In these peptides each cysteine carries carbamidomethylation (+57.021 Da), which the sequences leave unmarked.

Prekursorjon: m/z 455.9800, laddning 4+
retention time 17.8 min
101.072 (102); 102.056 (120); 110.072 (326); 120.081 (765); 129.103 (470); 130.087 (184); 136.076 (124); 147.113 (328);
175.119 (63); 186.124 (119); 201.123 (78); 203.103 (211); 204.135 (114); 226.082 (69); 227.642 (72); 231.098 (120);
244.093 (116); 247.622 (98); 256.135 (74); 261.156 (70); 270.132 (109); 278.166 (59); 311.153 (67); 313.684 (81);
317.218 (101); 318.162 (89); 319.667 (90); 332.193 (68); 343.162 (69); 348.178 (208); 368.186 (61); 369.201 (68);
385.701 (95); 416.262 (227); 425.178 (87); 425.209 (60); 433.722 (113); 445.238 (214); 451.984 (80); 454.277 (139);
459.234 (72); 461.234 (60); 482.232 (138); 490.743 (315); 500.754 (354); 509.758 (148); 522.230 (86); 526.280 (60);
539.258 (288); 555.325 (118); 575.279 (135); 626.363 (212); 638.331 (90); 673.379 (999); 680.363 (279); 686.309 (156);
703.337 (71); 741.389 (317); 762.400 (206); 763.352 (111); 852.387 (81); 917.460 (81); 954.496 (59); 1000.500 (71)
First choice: KDGTHVVENVDATHIGK via the M+1 peak
Chance of being right: 75%
Alternative assignments: KDGTHVVEN[+0.9840]VDATHIGK - 10%
Either deamidation, or the instrument picked a heavier isotope.
Protein: Coagulation factor XIII A chain (F13A1, P00488)
Residues: 447-463
Precursor neutral mass: 1819.891 Da (M+1 peak)
Fragment matches, assuming the first: [(102.056, "imm. E"), (110.072, "imm. H"), (129.103, "y1-H2O"), (130.087, "y1-NH3"), (147.113, "y1"), (186.124, "y2-H2O"), (204.135, "y2"), (227.642, "y4^2"), (270.132, "b5^2"), (278.166, "y5^2"), (311.153, "b6-NH3^2"), (313.684, "y6^2"), (317.218, "y3"), (319.667, "b6^2"), (343.162, "VEN internal"), (369.201, "b7^2"), (425.178, "DATH internal"), (425.209, "b8-NH3^2"), (433.722, "b8^2"), (454.277, "y4"), (482.232, "b9-NH3^2"), (490.743, "b9^2"), (522.230, "b5-NH3"), (526.280, "y15^3"), (539.258, "b5"), (555.325, "y5"), (626.363, "y6"), (638.331, "b6"), (741.389, "y7"), (954.496, "y9")]

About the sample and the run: The sample material stems from Homo sapiens. Sample conditions: material: blood plasma; clinical group: obesity; extract: undepleted plasma digest. Protease used: trypsin. Fragmentation | HCD.